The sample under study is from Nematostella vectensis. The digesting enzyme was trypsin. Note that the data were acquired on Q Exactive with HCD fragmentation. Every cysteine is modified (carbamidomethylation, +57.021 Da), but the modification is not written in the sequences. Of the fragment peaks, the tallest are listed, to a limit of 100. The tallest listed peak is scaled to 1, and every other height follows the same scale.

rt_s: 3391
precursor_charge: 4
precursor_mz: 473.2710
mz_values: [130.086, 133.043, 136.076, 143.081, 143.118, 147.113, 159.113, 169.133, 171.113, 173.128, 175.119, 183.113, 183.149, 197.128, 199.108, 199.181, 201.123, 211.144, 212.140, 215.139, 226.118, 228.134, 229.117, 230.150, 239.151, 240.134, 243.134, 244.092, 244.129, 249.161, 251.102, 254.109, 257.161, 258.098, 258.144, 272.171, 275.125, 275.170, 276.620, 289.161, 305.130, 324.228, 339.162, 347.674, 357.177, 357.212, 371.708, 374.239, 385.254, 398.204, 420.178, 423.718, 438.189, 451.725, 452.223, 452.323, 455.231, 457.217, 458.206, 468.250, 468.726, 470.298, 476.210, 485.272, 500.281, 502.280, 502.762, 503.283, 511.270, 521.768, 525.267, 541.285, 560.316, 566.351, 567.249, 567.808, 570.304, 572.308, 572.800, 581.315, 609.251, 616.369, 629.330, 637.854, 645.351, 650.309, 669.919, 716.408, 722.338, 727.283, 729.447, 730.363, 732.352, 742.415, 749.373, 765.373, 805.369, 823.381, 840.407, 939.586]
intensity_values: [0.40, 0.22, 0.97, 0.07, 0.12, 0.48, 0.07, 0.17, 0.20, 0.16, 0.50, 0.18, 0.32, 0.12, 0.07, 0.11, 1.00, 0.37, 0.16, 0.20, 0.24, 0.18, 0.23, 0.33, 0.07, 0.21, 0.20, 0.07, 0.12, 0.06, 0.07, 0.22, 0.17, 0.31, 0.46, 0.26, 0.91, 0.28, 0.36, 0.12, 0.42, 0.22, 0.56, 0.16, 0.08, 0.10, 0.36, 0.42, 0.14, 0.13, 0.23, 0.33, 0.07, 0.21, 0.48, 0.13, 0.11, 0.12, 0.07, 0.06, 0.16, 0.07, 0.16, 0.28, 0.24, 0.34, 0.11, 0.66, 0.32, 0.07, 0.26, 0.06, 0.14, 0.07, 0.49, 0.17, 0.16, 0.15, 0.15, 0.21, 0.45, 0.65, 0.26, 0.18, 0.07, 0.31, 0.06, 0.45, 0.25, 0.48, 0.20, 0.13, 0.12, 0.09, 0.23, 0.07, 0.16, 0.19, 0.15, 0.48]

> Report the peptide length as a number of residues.
16 amino acid residues.

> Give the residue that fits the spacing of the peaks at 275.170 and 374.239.
Gap of 99.069 observed, consistent with residue mass 99.068 for valine (V).

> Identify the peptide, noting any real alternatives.
HHYNGITKPLLLEVQK, 99%

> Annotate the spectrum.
{"y1-NH3+": 130.09, "immonium Y": 136.08, "y1+": 147.11, "y2-H2O+": 257.16, "y2-NH3+": 258.14, "b2+": 275.13, "y2+": 275.17, "b4++": 276.62, "b5++": 305.13, "PLL internal": 324.23, "EVQ internal": 357.18, "y3-NH3+": 357.21, "y3+": 374.24, "b3-H2O+": 420.18, "b3+": 438.19, "KPLL internal": 452.32, "y8++": 470.30, "y4-H2O+": 485.27, "y4+": 503.28, "PLLLE internal": 566.35, "b10-H2O++": 572.31, "b10-NH3++": 572.80, "b10++": 581.32, "b5+": 609.25, "y5+": 616.37, "b11++": 637.85, "y12++": 669.92, "b6+": 722.34, "y6+": 729.45, "b7-H2O+": 805.37, "b7+": 823.38, "y8+": 939.59}

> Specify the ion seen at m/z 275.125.
What appears at m/z 275.125 is b2+, namely the first 2 residues (HH), charge 1+.